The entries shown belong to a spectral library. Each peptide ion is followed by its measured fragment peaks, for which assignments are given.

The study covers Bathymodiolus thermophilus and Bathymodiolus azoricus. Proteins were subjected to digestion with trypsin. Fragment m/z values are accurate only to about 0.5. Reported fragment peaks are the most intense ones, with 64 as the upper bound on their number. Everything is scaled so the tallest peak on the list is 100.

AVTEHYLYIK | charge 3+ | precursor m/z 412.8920
• m/z: 143.1; Int: 4 (a2)
• m/z: 171.0; Int: 6 (b2)
• m/z: 271.3; Int: 3
• m/z: 277.5; Int: 1
• m/z: 288.3; Int: 1
• m/z: 342.9; Int: 2
• m/z: 350.3; Int: 1
• m/z: 381.4; Int: 1
• m/z: 383.2; Int: 4
• m/z: 398.5; Int: 2
• m/z: 401.1; Int: 5 (b4)
• m/z: 407.0; Int: 23 (p-H2O 3+)
• m/z: 423.3; Int: 1
• m/z: 483.4; Int: 2
• m/z: 517.9; Int: 2
• m/z: 533.9; Int: 100 (y8 2+)
• m/z: 534.8; Int: 5
• m/z: 536.3; Int: 1
• m/z: 539.4; Int: 2
• m/z: 547.2; Int: 1
• m/z: 554.3; Int: 2
• m/z: 569.4; Int: 1
• m/z: 574.5; Int: 14 (y9-H2O 2+)
• m/z: 583.4; Int: 3 (y9 2+)
Match confidence: 0.99

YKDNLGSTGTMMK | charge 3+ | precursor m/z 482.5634
• m/z: 303.7; Int: 3
• m/z: 308.7; Int: 1
• m/z: 309.3; Int: 2
• m/z: 317.8; Int: 2 (b5 2+)
• m/z: 326.1; Int: 1
• m/z: 332.3; Int: 2
• m/z: 334.8; Int: 2
• m/z: 337.9; Int: 2
• m/z: 346.4; Int: 2 (b6 2+)
• m/z: 378.3; Int: 2
• m/z: 381.4; Int: 3
• m/z: 388.9; Int: 3
• m/z: 389.9; Int: 1
• m/z: 398.0; Int: 5
• m/z: 423.0; Int: 2
• m/z: 431.4; Int: 4
• m/z: 440.4; Int: 2
• m/z: 464.9; Int: 6
• m/z: 470.8; Int: 100
• m/z: 471.6; Int: 1
• m/z: 476.7; Int: 2
• m/z: 510.3; Int: 1
• m/z: 521.2; Int: 1
• m/z: 567.3; Int: 7 (y5)
• m/z: 568.4; Int: 2 (y5 iso1)
• m/z: 575.9; Int: 1
• m/z: 632.7; Int: 1
• m/z: 634.3; Int: 3 (b5)
• m/z: 668.4; Int: 3 (y6)
• m/z: 691.5; Int: 1
• m/z: 755.3; Int: 1 (y7)
• m/z: 778.5; Int: 1
• m/z: 794.3; Int: 3 (y8-H2O)
• m/z: 812.4; Int: 2 (y8)
Match confidence: 0.99

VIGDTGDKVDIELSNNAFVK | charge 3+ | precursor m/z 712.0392
• m/z: 393.5; Int: 4
• m/z: 446.7; Int: 7 (y8 2+)
• m/z: 464.3; Int: 6 (y4)
• m/z: 557.5; Int: 8 (b11 2+)
• m/z: 565.5; Int: 5
• m/z: 570.1; Int: 23
• m/z: 570.8; Int: 6
• m/z: 578.3; Int: 5 (y5)
• m/z: 607.7; Int: 4
• m/z: 620.0; Int: 7
• m/z: 621.9; Int: 33 (b12 2+)
• m/z: 628.8; Int: 6
• m/z: 640.1; Int: 7
• m/z: 641.0; Int: 9
• m/z: 664.3; Int: 9
• m/z: 669.4; Int: 7
• m/z: 675.4; Int: 5
• m/z: 678.5; Int: 34 (b13 2+)
• m/z: 679.4; Int: 13
• m/z: 692.4; Int: 13 (y6)
• m/z: 693.4; Int: 9
• m/z: 694.4; Int: 11
• m/z: 695.4; Int: 4
• m/z: 698.6; Int: 5
• m/z: 700.2; Int: 13
• m/z: 700.8; Int: 11
• m/z: 703.2; Int: 7
• m/z: 722.0; Int: 6 (b14 2+)
• m/z: 779.4; Int: 65 (y7)
• m/z: 780.4; Int: 22 (y7 iso1)
• m/z: 781.5; Int: 6
• m/z: 787.6; Int: 4
• m/z: 788.5; Int: 4
• m/z: 822.5; Int: 5
• m/z: 824.9; Int: 6 (y15 2+)
• m/z: 836.2; Int: 10 (b16 2+)
• m/z: 871.7; Int: 25 (b17 2+)
• m/z: 875.8; Int: 7
• m/z: 880.5; Int: 4
• m/z: 892.5; Int: 19 (y8)
• m/z: 893.5; Int: 10 (y8 iso1)
• m/z: 936.9; Int: 8
• m/z: 938.6; Int: 6
• m/z: 945.0; Int: 25 (b18 2+)
• m/z: 946.2; Int: 9
• m/z: 952.7; Int: 26
• m/z: 953.6; Int: 15
• m/z: 961.7; Int: 100 (y18 2+)
• m/z: 962.5; Int: 23
• m/z: 981.6; Int: 4
• m/z: 985.8; Int: 12
• m/z: 986.7; Int: 6
• m/z: 994.6; Int: 63 (b19 2+)
• m/z: 995.5; Int: 25
• m/z: 1000.5; Int: 7 (b10)
• m/z: 1018.5; Int: 7
• m/z: 1021.5; Int: 12 (y9)
• m/z: 1022.5; Int: 7 (y9 iso1)
• m/z: 1114.6; Int: 4
• m/z: 1138.7; Int: 6
• m/z: 1139.7; Int: 19
• m/z: 1140.6; Int: 8
• m/z: 1143.5; Int: 5
• m/z: 1242.6; Int: 11 (b12)
Match confidence: 0.99

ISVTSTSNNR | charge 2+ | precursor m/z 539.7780
• m/z: 173.1; Int: 4 (a2)
• m/z: 201.0; Int: 17 (b2)
• m/z: 202.1; Int: 3
• m/z: 237.2; Int: 5
• m/z: 270.2; Int: 3
• m/z: 282.2; Int: 35 (b3-H2O)
• m/z: 283.3; Int: 6
• m/z: 289.3; Int: 6 (y2)
• m/z: 300.3; Int: 4 (b3)
• m/z: 338.4; Int: 3
• m/z: 372.7; Int: 3
• m/z: 373.4; Int: 4
• m/z: 383.3; Int: 16 (b4-H2O)
• m/z: 384.4; Int: 3 (b4-H2O iso1)
• m/z: 390.3; Int: 4 (y7 2+)
• m/z: 401.3; Int: 26 (b4)
• m/z: 402.4; Int: 3 (b4 iso1)
• m/z: 403.3; Int: 23 (y3)
• m/z: 404.2; Int: 3 (y3 iso1)
• m/z: 421.9; Int: 18
• m/z: 430.9; Int: 9 (y8-H2O 2+)
• m/z: 439.7; Int: 35 (y8 2+)
• m/z: 440.3; Int: 15
• m/z: 442.3; Int: 7
• m/z: 443.4; Int: 3
• m/z: 452.4; Int: 11
• m/z: 453.4; Int: 5
• m/z: 470.3; Int: 13 (b5-H2O)
• m/z: 471.3; Int: 3 (b5-H2O iso1)
• m/z: 474.5; Int: 8
• m/z: 483.4; Int: 4 (y9 2+)
• m/z: 488.2; Int: 8 (b5)
• m/z: 490.3; Int: 41 (y4)
• m/z: 491.2; Int: 7 (y4 iso1)
• m/z: 509.0; Int: 5
• m/z: 513.0; Int: 13
• m/z: 521.9; Int: 87
• m/z: 522.7; Int: 6
• m/z: 523.3; Int: 3
• m/z: 530.9; Int: 83 (p-H2O 2+)
• m/z: 531.8; Int: 7
• m/z: 553.3; Int: 8
• m/z: 554.4; Int: 4
• m/z: 571.4; Int: 8 (b6-H2O)
• m/z: 589.3; Int: 4 (b6)
• m/z: 591.3; Int: 50 (y5)
• m/z: 592.3; Int: 9 (y5 iso1)
• m/z: 601.3; Int: 11
• m/z: 640.3; Int: 6
• m/z: 641.4; Int: 3
• m/z: 642.4; Int: 14
• m/z: 643.4; Int: 3
• m/z: 660.5; Int: 3
• m/z: 678.3; Int: 94 (y6)
• m/z: 679.3; Int: 29 (y6 iso1)
• m/z: 743.4; Int: 3
• m/z: 761.5; Int: 6 (y7-H2O)
• m/z: 762.3; Int: 3
• m/z: 779.4; Int: 100 (y7)
• m/z: 780.3; Int: 33 (y7 iso1)
• m/z: 878.4; Int: 33 (y8)
• m/z: 879.4; Int: 11 (y8 iso1)
• m/z: 965.5; Int: 16 (y9)
• m/z: 966.5; Int: 8 (y9 iso1)
Match confidence: 0.99

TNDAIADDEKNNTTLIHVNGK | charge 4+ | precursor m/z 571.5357
• m/z: 216.2; Int: 4 (b2)
• m/z: 277.7; Int: 1
• m/z: 314.3; Int: 2
• m/z: 331.2; Int: 3 (b3)
• m/z: 332.3; Int: 1
• m/z: 357.2; Int: 3
• m/z: 385.2; Int: 6 (b4-NH3)
• m/z: 386.3; Int: 1 (b4-NH3 iso1)
• m/z: 402.3; Int: 3 (b4)
• m/z: 417.3; Int: 1
• m/z: 418.2; Int: 1
• m/z: 444.7; Int: 1
• m/z: 446.9; Int: 1
• m/z: 448.4; Int: 1
• m/z: 470.3; Int: 1
• m/z: 484.3; Int: 2
• m/z: 490.5; Int: 4
• m/z: 497.2; Int: 2
• m/z: 498.3; Int: 4 (b5-NH3)
• m/z: 515.3; Int: 1
• m/z: 528.3; Int: 2
• m/z: 528.9; Int: 4
• m/z: 533.6; Int: 1
• m/z: 549.0; Int: 1
• m/z: 554.3; Int: 4 (y5)
• m/z: 555.3; Int: 2 (y5 iso1)
• m/z: 556.5; Int: 1
• m/z: 558.5; Int: 4
• m/z: 560.0; Int: 3
• m/z: 562.7; Int: 7
• m/z: 563.4; Int: 3
• m/z: 578.8; Int: 2
• m/z: 584.7; Int: 3
• m/z: 585.5; Int: 1
• m/z: 590.6; Int: 46 (y16 3+)
• m/z: 591.4; Int: 3
• m/z: 598.5; Int: 1
• m/z: 605.9; Int: 2 (y11 2+)
• m/z: 622.6; Int: 2
• m/z: 628.3; Int: 45 (y17 3+)
• m/z: 642.7; Int: 1
• m/z: 646.6; Int: 1
• m/z: 648.1; Int: 1
• m/z: 652.0; Int: 28
• m/z: 654.0; Int: 1
• m/z: 667.5; Int: 3 (y6)
• m/z: 678.7; Int: 2
• m/z: 684.3; Int: 8 (b7-NH3)
• m/z: 685.2; Int: 1 (b7-NH3 iso1)
• m/z: 690.3; Int: 100 (y19 3+)
• m/z: 691.1; Int: 5
• m/z: 692.3; Int: 1
• m/z: 693.2; Int: 1
• m/z: 722.6; Int: 2
• m/z: 728.3; Int: 8
• m/z: 729.1; Int: 2
• m/z: 731.6; Int: 1
• m/z: 734.6; Int: 2
• m/z: 743.9; Int: 1
• m/z: 780.6; Int: 1
• m/z: 781.6; Int: 1
• m/z: 849.5; Int: 3 (y15 2+)
• m/z: 885.1; Int: 6 (y16 2+)
• m/z: 886.3; Int: 2
Match confidence: 0.99

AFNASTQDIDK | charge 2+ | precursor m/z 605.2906
• m/z: 219.1; Int: 14 (b2)
• m/z: 262.3; Int: 15 (y2)
• m/z: 333.3; Int: 26 (b3)
• m/z: 334.3; Int: 6
• m/z: 375.4; Int: 9 (y3)
• m/z: 376.4; Int: 9
• m/z: 404.3; Int: 35 (b4)
• m/z: 405.4; Int: 12 (b4 iso1)
• m/z: 445.3; Int: 6
• m/z: 478.9; Int: 16
• m/z: 487.5; Int: 15
• m/z: 489.4; Int: 9
• m/z: 490.3; Int: 28 (y4)
• m/z: 491.3; Int: 17
• m/z: 496.3; Int: 26
• m/z: 496.9; Int: 12
• m/z: 525.7; Int: 6
• m/z: 541.4; Int: 26
• m/z: 542.7; Int: 10
• m/z: 548.1; Int: 8
• m/z: 552.4; Int: 7
• m/z: 555.7; Int: 8
• m/z: 557.4; Int: 7
• m/z: 561.5; Int: 14
• m/z: 566.9; Int: 7
• m/z: 569.2; Int: 7
• m/z: 570.1; Int: 17 (y10 2+)
• m/z: 572.5; Int: 7
• m/z: 573.8; Int: 34
• m/z: 574.6; Int: 28
• m/z: 577.5; Int: 8
• m/z: 578.5; Int: 20
• m/z: 582.4; Int: 6
• m/z: 583.4; Int: 10
• m/z: 587.2; Int: 91
• m/z: 587.8; Int: 43
• m/z: 588.5; Int: 26
• m/z: 593.0; Int: 22
• m/z: 594.2; Int: 24
• m/z: 596.2; Int: 78 (p-H2O 2+)
• m/z: 596.9; Int: 87
• m/z: 618.4; Int: 11 (y5)
• m/z: 701.1; Int: 10
• m/z: 711.6; Int: 7
• m/z: 719.5; Int: 37 (y6)
• m/z: 720.4; Int: 21
• m/z: 727.7; Int: 9
• m/z: 730.3; Int: 7
• m/z: 751.1; Int: 8
• m/z: 760.6; Int: 9
• m/z: 770.6; Int: 15
• m/z: 806.5; Int: 100 (y7)
• m/z: 807.5; Int: 31 (y7 iso1)
• m/z: 835.6; Int: 11 (b8)
• m/z: 841.6; Int: 8
• m/z: 877.4; Int: 38 (y8)
• m/z: 878.5; Int: 14 (y8 iso1)
• m/z: 931.5; Int: 12 (b9-NH3)
• m/z: 948.6; Int: 18 (b9)
• m/z: 968.5; Int: 9
• m/z: 991.5; Int: 37 (y9)
• m/z: 992.5; Int: 21 (y9 iso1)
• m/z: 1063.5; Int: 12 (b10)
• m/z: 1064.5; Int: 8 (b10 iso1)
Match confidence: 0.99